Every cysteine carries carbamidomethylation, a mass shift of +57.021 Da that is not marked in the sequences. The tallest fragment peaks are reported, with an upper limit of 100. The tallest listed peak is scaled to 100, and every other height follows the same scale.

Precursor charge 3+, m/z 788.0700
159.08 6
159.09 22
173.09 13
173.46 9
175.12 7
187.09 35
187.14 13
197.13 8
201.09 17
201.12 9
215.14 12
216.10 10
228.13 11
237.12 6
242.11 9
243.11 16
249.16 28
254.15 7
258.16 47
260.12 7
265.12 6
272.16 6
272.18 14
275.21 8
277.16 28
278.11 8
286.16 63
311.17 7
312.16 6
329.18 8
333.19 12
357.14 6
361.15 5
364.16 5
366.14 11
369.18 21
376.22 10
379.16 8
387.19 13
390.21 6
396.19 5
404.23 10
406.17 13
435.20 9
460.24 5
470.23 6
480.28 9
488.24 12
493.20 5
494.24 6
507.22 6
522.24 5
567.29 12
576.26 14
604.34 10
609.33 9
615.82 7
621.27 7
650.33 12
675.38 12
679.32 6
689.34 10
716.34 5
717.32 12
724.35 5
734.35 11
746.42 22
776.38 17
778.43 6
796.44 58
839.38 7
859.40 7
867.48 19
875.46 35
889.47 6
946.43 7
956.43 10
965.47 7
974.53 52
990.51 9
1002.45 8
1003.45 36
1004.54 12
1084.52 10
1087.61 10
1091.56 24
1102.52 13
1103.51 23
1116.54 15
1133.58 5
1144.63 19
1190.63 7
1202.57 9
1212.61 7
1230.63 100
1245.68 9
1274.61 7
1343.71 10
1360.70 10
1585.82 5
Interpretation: VWINTYNQIPEHAPFGGYKK (prob. 0.90)
Intensity explained: 36%
Order taken from the database: V1-W2, I3-Y6, N7-Q8, P14-Y18
Explained peaks: 159.09: imm W, 258.16: a2, 275.21: y2, 278.11: int GGY, 286.16: b2, 311.17: int INT-H2O, 329.18: int INT, 361.15: int NTY-H2O, 364.16: int PEH, 379.16: int NTY, 390.21: y7-NH3^2, 406.17: int YNQ, 435.20: int PEHA, 493.20: int NTYN, 507.22: int TYNQ, 522.24: int PFGGY, 567.29: y10^2, 615.82: y11^2, 650.33: int PFGGYK, 679.32: int PEHAPF, 796.44: y7, 867.48: y8, 1004.54: y9, 1116.54: y10-NH3, 1133.58: y10, 1212.61: b10-NH3, 1230.63: y11, 1343.71: y12, 1585.82: y14
Apparently also in the isolation window: AETGTLGSYEYAWK (2+), giving 201.09: b2, 333.19: y2, 404.23: y3, 859.40: y6, 946.43: y7, 1003.45: y8, 1274.61: y11

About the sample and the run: Organism of origin: Fusobacterium nucleatum subsp. nucleatum ATCC 23726. Gel band excision with in-gel trypsin digestion, or reduction/alkylation, acetone precipitation, Lys-C/trypsin digestion of total protein; nanoLC-MS/MS on Orbitrap Fusion ETD with EASY-nLC 1000; MaxQuant label-free quantification. Conditions of this sample: strain: ATCC 23726; material: cells; genome: NZ_CP028109.1. The peptides come from proteins digested with trypsin. These are HCD spectra acquired on Orbitrap Fusion.